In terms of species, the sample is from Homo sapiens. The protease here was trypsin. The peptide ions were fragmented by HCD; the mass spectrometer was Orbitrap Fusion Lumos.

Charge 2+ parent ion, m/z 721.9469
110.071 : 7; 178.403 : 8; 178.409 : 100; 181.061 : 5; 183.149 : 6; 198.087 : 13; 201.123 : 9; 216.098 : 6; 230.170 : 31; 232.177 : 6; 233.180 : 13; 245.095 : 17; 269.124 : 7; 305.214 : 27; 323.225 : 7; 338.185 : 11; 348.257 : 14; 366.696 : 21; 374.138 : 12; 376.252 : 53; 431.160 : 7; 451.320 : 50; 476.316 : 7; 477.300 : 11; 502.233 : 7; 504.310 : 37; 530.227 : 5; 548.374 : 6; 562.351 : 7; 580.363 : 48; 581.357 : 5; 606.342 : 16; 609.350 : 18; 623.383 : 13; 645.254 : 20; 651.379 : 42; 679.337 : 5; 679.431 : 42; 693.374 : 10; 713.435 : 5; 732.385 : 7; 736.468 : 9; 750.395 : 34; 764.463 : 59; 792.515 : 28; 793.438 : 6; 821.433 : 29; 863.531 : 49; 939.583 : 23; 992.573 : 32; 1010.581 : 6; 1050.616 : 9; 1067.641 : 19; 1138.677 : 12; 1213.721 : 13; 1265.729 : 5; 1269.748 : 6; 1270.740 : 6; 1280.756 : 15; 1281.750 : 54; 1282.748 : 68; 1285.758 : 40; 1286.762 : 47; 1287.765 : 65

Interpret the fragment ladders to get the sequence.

Converting the precursor at m/z 721.9469 (2+) to neutral mass gives 1441.879 Da.

The y-ion series, read from the C-terminus, with a start of 19.018 (water plus a proton):
y1 451.320: +432.302 = K(+304.21)
y2 580.363: +129.043 = E
y3 679.431: +99.068 = V
y4 792.515: +113.084 = L/I
y5 939.583: +147.068 = F
y6 1067.641: +128.058 = Q
Gap from the last y ion to MH+: 375.25 = A with the terminal +304.21

Here is the b series, read from the N-terminus and starting from a proton (1.007):
b1 376.252: +375.245 = A with the terminal +304.21
b2 504.310: +128.058 = Q
b3 651.379: +147.069 = F
b4 764.463: +113.084 = L/I
b5 863.531: +99.068 = V
b6 992.573: +129.042 = E
Remainder from the last b ion to MH+ minus water: 432.30 = K(+304.21)

(+304.21)-AQFLVEK(+304.21) matches; calculated mass 1441.879 Da. The ladders do not distinguish L from I.

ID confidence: secure
Fragment matches: 451.320 [y1], 580.363 [y2], 679.431 [y3], 792.515 [y4], 939.583 [y5], 1067.641 [y6], 376.252 [b1], 504.310 [b2], 651.379 [b3], 764.463 [b4], 863.531 [b5], 992.573 [b6], 562.351 [y2-H2O], 1050.616 [y6-NH3], 348.257 [a1], 476.316 [a2], 623.383 [a3], 736.468 [a4], 713.435 [p-NH3²⁺], 305.214 [tag ion]